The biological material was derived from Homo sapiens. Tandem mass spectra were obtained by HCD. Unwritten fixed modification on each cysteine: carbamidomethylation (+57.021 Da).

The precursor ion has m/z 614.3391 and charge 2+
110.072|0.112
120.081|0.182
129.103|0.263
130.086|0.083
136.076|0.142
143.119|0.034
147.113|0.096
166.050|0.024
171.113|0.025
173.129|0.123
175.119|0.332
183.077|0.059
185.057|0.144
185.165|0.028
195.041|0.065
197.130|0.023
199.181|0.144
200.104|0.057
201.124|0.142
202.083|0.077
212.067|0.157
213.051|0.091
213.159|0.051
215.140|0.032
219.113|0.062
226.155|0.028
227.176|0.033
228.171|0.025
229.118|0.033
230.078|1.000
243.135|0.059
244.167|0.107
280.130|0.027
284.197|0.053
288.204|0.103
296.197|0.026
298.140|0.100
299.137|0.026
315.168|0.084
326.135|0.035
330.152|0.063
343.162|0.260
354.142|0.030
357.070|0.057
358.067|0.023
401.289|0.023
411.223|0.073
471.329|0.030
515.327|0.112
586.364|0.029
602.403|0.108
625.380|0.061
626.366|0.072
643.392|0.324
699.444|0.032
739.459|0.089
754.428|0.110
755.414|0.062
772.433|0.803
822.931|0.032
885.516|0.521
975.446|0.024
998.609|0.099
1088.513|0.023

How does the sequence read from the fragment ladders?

Neutral precursor mass: 1226.664 Da, from m/z 614.3391 at charge 2+.

From a start of water plus a proton (19.018), the y ions read from the C-terminal end:
y1 175.119: +156.101 = R
y2 288.204: +113.085 = L/I
y3 401.289: +113.085 = L/I
y4 515.327: +114.038 = N
y5 643.392: +128.065 = Q
y6 772.433: +129.041 = E
y7 885.516: +113.083 = L/I
y8 998.609: +113.093 = L/I
Subtracting the last y ion from MH+: 229.06 = a gap consistent with D + N

Start at 1.007 (a proton) and follow the b series from the N-terminus:
b2 230.078: +229.071 = a gap consistent with D + N
b3 343.162: +113.084 = L/I

The steps fix [229.071]LLEQNLLR, where a mass stands for residues that they leave open. I and L are not distinguished.

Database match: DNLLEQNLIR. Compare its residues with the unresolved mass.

229.071 Da is DN, whose residues add up to 229.070.
Whole peptide: calculated 1226.662 Da, measured 1226.664.

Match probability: 99%
Assigned peaks:
* 175.119 = y1+
* 199.181 = LL-CO internal
* 202.083 = a2+
* 212.067 = b2-H2O+
* 213.051 = b2-NH3+
* 215.140 = LE-CO internal
* 227.176 = LL internal
* 230.078 = b2+
* 243.135 = LE internal
* 288.204 = y2+
* 315.168 = a3+
* 326.135 = b3-NH3+
* 343.162 = b3+
* 401.289 = y3+
* 515.327 = y4+
* 626.366 = y5-NH3+
* 643.392 = y5+
* 754.428 = y6-H2O+
* 755.414 = y6-NH3+
* 772.433 = y6+
* 885.516 = y7+
* 998.609 = y8+